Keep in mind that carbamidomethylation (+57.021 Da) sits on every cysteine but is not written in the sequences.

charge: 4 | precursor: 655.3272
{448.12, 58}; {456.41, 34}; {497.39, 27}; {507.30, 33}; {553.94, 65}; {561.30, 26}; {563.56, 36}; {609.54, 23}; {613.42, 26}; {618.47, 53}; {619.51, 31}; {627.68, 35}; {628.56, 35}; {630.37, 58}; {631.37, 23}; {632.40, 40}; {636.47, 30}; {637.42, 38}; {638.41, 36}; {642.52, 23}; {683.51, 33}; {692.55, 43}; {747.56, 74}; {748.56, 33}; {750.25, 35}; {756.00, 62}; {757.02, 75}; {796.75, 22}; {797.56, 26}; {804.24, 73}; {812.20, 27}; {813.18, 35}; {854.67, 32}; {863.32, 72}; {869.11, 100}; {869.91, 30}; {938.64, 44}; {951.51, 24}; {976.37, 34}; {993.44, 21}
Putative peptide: AHDINLTDLLEEEVDPALGNGGLGR (prob. 90%)
PTMs: none | Share of listed intensity explained: 39% | Bonds covered: 9 of 24 | Stretches of unproven order: A1-L9, P16-A17, G19-R25
Fragment matches:
- 630.37: y7
- 563.56: y12^2
- 627.68: y13^2
- 692.55: y14^2
- 757.02: y15^2
- 993.44: b9
- 497.39: b9^2
- 553.94: b10^2
- 618.47: b11^2
- 747.56: b13^2
- 796.75: b14^2
- 854.67: b15^2
- 938.64: b17^2
- 613.42: y7-NH3
- 631.37: y7 M+1

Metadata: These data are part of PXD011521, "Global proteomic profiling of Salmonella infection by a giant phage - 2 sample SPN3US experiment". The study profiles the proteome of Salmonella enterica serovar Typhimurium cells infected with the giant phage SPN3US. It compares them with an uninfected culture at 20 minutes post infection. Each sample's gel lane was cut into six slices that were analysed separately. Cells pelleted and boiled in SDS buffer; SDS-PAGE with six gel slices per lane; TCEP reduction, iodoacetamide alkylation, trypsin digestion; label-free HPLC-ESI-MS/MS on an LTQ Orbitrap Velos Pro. Protein cleavage by trypsin. MS/MS acquired on LTQ Orbitrap Velos. Low-resolution MS/MS; allow 0.5 m/z on fragment masses.